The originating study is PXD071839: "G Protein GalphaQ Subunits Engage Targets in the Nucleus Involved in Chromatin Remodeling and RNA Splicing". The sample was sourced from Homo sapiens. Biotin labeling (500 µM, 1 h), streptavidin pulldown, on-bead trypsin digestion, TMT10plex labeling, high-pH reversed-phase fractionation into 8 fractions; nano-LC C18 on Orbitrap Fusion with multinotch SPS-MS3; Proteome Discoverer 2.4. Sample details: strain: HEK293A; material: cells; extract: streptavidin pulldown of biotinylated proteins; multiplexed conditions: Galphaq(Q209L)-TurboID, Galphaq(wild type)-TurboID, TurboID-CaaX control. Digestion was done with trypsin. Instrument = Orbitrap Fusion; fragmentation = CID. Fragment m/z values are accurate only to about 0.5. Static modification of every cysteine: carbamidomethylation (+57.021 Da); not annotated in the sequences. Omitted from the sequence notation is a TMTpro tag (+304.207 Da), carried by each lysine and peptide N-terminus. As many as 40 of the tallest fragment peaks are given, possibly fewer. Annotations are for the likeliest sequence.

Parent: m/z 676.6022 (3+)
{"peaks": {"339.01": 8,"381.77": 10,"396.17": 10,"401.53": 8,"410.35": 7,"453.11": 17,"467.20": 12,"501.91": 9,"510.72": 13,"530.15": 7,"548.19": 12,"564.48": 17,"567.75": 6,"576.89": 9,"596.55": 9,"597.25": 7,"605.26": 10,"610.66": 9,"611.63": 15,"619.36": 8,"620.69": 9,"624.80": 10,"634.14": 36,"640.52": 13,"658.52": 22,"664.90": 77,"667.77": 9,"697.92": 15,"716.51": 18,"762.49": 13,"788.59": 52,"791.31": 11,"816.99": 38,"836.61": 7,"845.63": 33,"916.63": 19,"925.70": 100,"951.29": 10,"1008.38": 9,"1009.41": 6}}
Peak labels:
- 339.01: y2
- 381.77: b5 2+
- 396.17: y3
- 410.35: b6 2+
- 453.11: y4
- 467.20: y9-H2O 2+ or b8 2+
- 501.91: b9-H2O 2+
- 510.72: b9 2+
- 530.15: b10-H2O 2+
- 548.19: y11 2+
- 567.75: y12-H2O 2+
- 576.89: y12 2+
- 597.25: y6
- 605.26: y13 2+
- 619.36: b11 2+
- 624.80: y14-H2O 2+
- 634.14: y14 2+
- 697.92: y15 2+
- 716.51: b13 2+
- 762.49: b5
- 788.59: b15 2+
- 791.31: y8
- 816.99: b16 2+
- 836.61: b17-H2O 2+
- 845.63: b17 2+
- 916.63: b18-H2O 2+
- 925.70: b18 2+
- 951.29: y9
- 1008.38: y10
- 1009.41: y10 isotope
Proposed peptides:
#1 GSGQQGGGSGCGHGSGGCC (99%)
Theoretical neutral mass: 2026.7964 Da
Precursor mass error: -5.8 ppm
Cleavages seen: 13 of 18
Protein: Late cornified envelope protein 3D (LCE3D, Q9BYE3)
Location: 74-92
Taxon: Homo sapiens
Neutral mass: 2026.785 Da